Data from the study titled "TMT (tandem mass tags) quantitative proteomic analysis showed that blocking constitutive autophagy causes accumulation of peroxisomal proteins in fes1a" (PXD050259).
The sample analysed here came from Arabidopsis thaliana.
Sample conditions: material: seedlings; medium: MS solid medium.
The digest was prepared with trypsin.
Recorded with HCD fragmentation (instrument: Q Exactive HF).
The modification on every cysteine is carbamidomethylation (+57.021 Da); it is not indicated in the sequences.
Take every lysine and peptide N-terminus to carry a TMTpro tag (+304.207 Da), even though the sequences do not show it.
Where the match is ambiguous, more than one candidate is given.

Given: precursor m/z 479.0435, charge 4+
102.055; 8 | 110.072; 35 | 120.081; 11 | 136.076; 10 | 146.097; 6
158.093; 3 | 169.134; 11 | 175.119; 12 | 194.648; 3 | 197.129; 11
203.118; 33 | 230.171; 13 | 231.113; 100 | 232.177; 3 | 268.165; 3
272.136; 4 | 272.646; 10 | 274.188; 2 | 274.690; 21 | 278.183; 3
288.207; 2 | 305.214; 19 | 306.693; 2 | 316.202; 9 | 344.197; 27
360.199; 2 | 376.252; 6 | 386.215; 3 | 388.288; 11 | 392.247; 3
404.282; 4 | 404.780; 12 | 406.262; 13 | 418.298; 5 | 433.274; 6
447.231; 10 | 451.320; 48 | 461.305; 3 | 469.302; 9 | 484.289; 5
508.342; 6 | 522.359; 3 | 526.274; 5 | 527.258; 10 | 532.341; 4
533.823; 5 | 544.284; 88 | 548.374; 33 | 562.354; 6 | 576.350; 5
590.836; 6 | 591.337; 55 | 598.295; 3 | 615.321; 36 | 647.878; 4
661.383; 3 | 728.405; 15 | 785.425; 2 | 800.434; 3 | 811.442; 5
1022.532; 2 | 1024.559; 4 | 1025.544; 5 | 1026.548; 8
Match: AKEEDIAPK [very strong]
Elemental formula: C67[13C]21H148N14[15N]6O25
Precursor error: -0.1 ppm
Matched intensity: 27%
Bonds covered: 8 of 8
Neutral mass: 1912.145 Da
Order taken from the database: none
Ion assignments: y1 +K at 451.320; y2 +P at 548.374; y2(2+) at 274.690; b1 +A at 376.252; b2(2+) +K at 404.780; b3(2+) +E at 469.302; b4(2+) +E at 533.823; b5(2+) +D at 591.337; b6(2+) +I at 647.878; immonium E at 102.055; cleaved tag at 305.214